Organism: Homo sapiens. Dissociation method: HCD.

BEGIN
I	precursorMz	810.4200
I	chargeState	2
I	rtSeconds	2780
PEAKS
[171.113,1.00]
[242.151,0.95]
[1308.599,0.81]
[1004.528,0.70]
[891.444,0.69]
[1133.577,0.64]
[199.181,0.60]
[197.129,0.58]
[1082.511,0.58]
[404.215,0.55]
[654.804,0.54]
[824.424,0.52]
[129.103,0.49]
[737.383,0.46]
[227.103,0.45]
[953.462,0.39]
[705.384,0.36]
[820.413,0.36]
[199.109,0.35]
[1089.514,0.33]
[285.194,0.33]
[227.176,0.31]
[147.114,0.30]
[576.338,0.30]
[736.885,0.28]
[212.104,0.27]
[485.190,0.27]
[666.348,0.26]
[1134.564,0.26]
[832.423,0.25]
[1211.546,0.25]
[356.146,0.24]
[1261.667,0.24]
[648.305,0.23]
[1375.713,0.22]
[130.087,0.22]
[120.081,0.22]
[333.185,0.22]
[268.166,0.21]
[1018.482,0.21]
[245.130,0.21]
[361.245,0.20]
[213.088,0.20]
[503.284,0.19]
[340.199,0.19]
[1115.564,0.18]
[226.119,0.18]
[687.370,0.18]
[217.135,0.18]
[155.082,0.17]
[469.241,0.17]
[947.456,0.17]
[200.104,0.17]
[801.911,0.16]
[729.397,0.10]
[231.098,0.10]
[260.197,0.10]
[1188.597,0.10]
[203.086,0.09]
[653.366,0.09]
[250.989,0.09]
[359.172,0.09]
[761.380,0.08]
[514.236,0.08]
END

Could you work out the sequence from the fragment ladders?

The precursor, m/z 810.4200 with charge state 2+, has neutral mass 1618.825 Da.

y series, C-terminal residue first, counted from water plus a proton (19.018):
y1 147.114: +128.096 = K
y2 260.197: +113.083 = L/I
y3 361.245: +101.048 = T
y5 576.338: +215.093 = maybe N + T, or Q + S; order not shown
y6 705.384: +129.046 = E
y7 820.413: +115.029 = D
y8 891.444: +71.031 = A
y9 1004.528: +113.084 = L/I
y10 1133.577: +129.049 = E
y11 1261.667: +128.090 = K
y12 1375.713: +114.046 = N
How far from the last y ion to MH+? 244.12 = maybe F + P, or L/I + M; order not shown

b series | from N-terminus | start H+ (1.007):
b2 245.130: +244.123 = maybe F + P, or L/I + M; order not shown
b3 359.172: +114.042 = N
b? 729.397: +370.225 = residues left unassigned

Result: <gap 244.123>NKELADE<gap 215.093>TLK, incomplete where a mass is shown. I and L are not distinguished.

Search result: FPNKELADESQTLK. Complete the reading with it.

244.123 Da is FP, whose residues add up to 244.121.
215.093 Da is SQ, whose residues add up to 215.091.
The peptide's calculated mass is 1618.820 Da.

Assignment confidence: very strong, 99%
Annotation:
- y1, 147.11
- y2, 260.20
- y3, 361.25
- y5, 576.34
- y6, 705.38
- y7, 820.41
- y8, 891.44
- y9, 1004.53
- y10, 1133.58
- y11, 1261.67
- y12, 1375.71
- y13(2+), 736.89
- b2, 245.13
- b3, 359.17
- b6, 729.40
- y1-H2O, 129.10
- y1-NH3, 130.09
- y6-H2O, 687.37
- y10-H2O, 1115.56
- b9-NH3(2+), 514.24
- a2, 217.14
- prec-NH3(2+), 801.91
- internal-PNK, 340.20
- internal-PNKE, 469.24
- internal-PNKELA, 653.37
- imm(F), 120.08
- y13(2+) 13C, 737.38